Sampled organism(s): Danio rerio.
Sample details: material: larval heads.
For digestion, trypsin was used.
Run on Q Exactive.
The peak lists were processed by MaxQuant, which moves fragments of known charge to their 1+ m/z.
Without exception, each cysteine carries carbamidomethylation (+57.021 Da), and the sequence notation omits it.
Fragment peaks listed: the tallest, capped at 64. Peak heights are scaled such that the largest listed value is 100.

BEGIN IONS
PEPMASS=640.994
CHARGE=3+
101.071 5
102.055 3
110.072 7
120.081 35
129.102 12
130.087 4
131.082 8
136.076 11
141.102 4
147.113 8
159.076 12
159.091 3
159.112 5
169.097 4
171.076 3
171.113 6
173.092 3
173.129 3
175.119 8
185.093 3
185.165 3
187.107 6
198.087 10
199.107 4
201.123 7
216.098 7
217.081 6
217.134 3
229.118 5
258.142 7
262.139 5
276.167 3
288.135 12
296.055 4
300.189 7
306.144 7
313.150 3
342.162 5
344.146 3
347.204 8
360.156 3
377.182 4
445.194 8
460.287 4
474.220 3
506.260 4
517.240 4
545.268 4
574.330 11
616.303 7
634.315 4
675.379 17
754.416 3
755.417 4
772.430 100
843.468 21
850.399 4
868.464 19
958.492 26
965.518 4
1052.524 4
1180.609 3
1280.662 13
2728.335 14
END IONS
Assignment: ASFATGVTDIDAPTNLATR
Certainty: very high
Alternatives: none
Mods: none | Molecular formula: C82H133N23O30 | Calculated mass: 1919.9589 Da | Share of listed intensity explained: 67% | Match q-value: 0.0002 | From protein: Tenascin N (tnn, F1QSR3) | Location: 425-443 | Measured neutral mass: 1919.960 Da | Order taken from the database: A1-S2, T5-V7, T8-D9
Interpreted peaks: y(7) 772.430 | imm. F 120.081 | y(9) 958.492 | y(8) 843.468 | y(6) 675.379 | b(2) 159.076 | b(3)-18 288.135 | y(5) 574.330 | int(TN-18) 198.087 | y(3) 347.204 | y(1) 175.119 | a(2) 131.082 | int(TDID) 445.194 | int(VT) 201.123 | b(3) 306.144 | b(7)-18 616.303 | int(TN) 216.098 | int(TD) 217.081 | int(PT-28) 171.113 | int(DI) 229.118 | int(AP-28) 141.102 | y(4) 460.287 | b(7) 634.315 | b(4) 377.182 | b(6)-18 517.240 | int(PT) 199.107 | b(9) 850.399 | int(AP) 169.097 | y(2) 276.167 | int(PTN) 313.150 | int(DID) 344.146 | y(7)-18 754.416 | int(VT-28) 173.129 | int(AT) 173.092